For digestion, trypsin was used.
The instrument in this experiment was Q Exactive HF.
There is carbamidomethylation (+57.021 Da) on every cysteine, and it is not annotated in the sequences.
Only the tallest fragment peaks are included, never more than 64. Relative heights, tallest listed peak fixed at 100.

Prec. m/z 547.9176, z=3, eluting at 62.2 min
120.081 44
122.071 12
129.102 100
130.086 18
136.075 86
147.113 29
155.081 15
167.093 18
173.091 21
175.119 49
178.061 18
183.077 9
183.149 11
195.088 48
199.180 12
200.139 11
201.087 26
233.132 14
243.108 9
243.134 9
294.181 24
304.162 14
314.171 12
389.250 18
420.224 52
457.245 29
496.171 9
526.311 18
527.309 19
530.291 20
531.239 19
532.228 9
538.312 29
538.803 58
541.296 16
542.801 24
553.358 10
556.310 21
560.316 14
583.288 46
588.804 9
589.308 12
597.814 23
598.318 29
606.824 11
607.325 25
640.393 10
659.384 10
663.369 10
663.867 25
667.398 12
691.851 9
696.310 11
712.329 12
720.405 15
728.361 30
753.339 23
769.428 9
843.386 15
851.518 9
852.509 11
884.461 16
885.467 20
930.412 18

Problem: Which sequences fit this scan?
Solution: KGYAYESDGDVYFK - confident

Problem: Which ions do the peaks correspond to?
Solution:
m/z 120.081: immonium F
m/z 129.102: y1-H2O
m/z 130.086: y1-NH3
m/z 136.075: immonium Y
m/z 147.113: y1
m/z 294.181: y2
m/z 420.224: b4
m/z 457.245: y3
m/z 556.310: y4
m/z 583.288: b5
m/z 712.329: b6
m/z 728.361: y6
m/z 843.386: y7
m/z 930.412: y8